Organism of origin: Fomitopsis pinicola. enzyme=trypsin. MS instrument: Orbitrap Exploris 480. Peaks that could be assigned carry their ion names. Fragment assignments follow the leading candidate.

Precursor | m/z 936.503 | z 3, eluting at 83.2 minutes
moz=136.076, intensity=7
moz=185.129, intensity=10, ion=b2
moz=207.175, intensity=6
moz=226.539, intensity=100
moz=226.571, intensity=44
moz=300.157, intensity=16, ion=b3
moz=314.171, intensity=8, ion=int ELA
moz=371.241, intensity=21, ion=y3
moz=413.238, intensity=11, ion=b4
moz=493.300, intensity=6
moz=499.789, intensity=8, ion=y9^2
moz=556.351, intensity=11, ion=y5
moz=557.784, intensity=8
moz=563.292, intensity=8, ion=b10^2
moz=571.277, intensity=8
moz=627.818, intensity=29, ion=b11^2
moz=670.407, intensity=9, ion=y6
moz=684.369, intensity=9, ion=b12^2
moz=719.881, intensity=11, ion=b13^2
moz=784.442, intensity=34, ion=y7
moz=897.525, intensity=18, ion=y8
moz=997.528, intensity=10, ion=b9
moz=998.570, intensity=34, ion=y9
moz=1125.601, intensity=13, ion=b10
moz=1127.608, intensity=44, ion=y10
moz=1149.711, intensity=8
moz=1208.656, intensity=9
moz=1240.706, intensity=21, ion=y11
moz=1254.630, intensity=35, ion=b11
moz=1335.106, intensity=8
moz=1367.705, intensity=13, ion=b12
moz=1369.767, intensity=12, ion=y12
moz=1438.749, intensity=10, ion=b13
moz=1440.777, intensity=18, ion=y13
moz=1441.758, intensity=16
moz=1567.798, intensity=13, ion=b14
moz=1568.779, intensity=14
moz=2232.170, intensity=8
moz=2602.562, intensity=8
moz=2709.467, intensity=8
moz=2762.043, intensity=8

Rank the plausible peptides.
LADLIERDAQELAELETLNNGKPVR 99%

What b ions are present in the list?
b2, b3, b4, b9, b10, b11, b12, b13 and b14.

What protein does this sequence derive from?
Aldehyde dehydrogenase domain-containing protein (FOMPIDRAFT_1168103, S8DXK2, Fomitopsis schrenkii), residues 92 to 116.